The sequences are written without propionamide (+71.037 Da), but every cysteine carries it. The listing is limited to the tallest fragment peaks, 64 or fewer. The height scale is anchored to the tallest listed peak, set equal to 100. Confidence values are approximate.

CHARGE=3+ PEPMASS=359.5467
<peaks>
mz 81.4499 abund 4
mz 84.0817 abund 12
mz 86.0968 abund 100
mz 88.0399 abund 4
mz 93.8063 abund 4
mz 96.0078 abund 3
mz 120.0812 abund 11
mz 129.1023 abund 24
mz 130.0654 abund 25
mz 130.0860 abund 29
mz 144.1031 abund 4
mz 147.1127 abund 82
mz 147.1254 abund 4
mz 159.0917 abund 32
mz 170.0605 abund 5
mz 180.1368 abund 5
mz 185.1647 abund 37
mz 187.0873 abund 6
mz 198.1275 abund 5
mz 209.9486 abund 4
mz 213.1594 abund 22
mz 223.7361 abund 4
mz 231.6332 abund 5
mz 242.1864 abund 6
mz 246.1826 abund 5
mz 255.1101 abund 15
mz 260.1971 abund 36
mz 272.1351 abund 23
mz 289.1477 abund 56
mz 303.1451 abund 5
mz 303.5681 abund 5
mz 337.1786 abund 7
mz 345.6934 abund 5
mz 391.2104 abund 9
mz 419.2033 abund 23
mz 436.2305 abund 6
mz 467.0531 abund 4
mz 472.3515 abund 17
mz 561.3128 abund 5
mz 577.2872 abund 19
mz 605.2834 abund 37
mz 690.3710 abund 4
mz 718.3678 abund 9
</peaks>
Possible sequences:
1. DRFWLVIK	secure, 99%
Modified residues: none
Elemental formula: C53H81N13O11
Bond coverage: 6 of 7
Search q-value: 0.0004
Species: Bos taurus
Residues the ladder does not order: D1-R2
Ions assigned:
- immonium K-NH3, 84.0817
- immonium L/I, 86.0968
- a1, 88.0399
- immonium F, 120.0812
- y1-H2O, 129.1023
- y1-NH3, 130.0860
- y1, 147.1127
- immonium W, 159.0917
- y3++, 180.1368
- int. LV-CO, 185.1647
- int. LV, 213.1594
- y2-H2O, 242.1864
- b2-NH3, 255.1101
- y2, 260.1971
- b2, 272.1351
- b4++, 303.1451
- a3, 391.2104
- b3, 419.2033
- y4, 472.3515
- a4, 577.2872
- b4, 605.2834
- a5, 690.3710
- b5, 718.3678

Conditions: Organism(s): Bos taurus. Sample conditions: strain: German Holstein; material: kidney cortex and medulla; medium: total mixed ration, 15% crude protein. Protein digestion was performed with trypsin. Mass spectrometer: Q Exactive HF.